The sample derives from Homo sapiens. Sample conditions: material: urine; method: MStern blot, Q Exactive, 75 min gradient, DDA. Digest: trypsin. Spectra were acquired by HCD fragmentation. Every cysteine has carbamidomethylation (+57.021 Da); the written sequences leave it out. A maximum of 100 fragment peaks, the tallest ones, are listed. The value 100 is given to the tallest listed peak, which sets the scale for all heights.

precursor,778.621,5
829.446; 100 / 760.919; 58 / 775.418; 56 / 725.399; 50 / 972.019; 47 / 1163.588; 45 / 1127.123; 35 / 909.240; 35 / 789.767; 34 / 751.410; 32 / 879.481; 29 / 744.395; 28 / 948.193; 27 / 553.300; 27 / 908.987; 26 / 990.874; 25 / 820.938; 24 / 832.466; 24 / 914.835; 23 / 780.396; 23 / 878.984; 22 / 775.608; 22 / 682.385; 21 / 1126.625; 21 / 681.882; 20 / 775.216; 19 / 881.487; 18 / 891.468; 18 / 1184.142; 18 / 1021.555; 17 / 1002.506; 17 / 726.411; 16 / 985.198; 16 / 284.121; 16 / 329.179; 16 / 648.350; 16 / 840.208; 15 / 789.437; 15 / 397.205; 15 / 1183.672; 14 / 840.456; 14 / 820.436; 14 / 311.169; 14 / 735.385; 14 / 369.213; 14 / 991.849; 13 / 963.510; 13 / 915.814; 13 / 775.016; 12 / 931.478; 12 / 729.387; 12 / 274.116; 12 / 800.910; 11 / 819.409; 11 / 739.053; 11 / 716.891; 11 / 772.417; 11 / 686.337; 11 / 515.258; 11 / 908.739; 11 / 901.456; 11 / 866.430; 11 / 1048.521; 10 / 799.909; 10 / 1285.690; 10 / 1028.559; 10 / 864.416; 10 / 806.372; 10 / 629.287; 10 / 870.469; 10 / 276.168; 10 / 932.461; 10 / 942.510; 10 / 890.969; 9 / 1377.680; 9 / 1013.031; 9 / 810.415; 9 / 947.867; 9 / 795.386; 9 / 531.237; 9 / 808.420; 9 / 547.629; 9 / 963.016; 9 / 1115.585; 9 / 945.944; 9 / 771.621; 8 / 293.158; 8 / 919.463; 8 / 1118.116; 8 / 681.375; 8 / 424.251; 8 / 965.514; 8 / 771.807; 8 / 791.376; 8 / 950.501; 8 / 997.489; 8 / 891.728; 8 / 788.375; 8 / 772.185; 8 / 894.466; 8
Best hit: EKAGFSWIEVTFKNPLVWVHASPEHVVVTRNRR [90%]
Elemental formula: C179H274N52O46 | Backbone bonds with an ion: 14 of 32 | Source protein: Inter-alpha-trypsin inhibitor heavy chain H4 (ITIH4, Q14624) | Position in protein: 776-808 | Protein's organism: Homo sapiens | Residues whose order the peaks leave open: E1-A3, G4-W7, T11-K13, P15-L16, P23-R33
Peaks accounted for: 681.882 y11++, 725.399 y12++, 760.919 y13++, 829.446 y14++, 553.300 y14+++, 878.984 y15++, 972.019 y16++, 648.350 y16+++, 1021.555 y17++, 681.375 y17+++, 1126.625 y19++, 751.410 y19+++, 789.437 y20+++, 914.835 y23+++, 947.867 y24+++, 990.874 y25+++, 1028.559 y26+++, 329.179 b3, 806.372 b7, 919.463 b8, 1048.521 b9, 819.409 b14++, 716.891 y12-NH3++, 820.436 y14-H2O++, 820.938 y14-NH3++, 870.469 y15-NH3++, 963.016 y16-H2O++, 963.510 y16-NH3++, 1013.031 y17-NH3++, 1118.116 y19-NH3++, 311.169 b3-H2O, 515.258 b5-H2O, 788.375 b7-H2O, 901.456 b8-H2O, 1377.680 b12-H2O, 810.415 b14-H2O++, 965.514 b17-NH3++, 891.468 a8, 775.016 precursor-H2O^5, 775.216 precursor-NH3^5, 274.116 int(SW), 276.168 int(FK), 424.251 int(NPLV), 682.385 y11++ isotope, 775.418 precursor-NH3^5 isotope, 789.767 y20+++ isotope, 879.481 y15++ isotope, 948.193 y24+++ isotope, 1127.123 y19++ isotope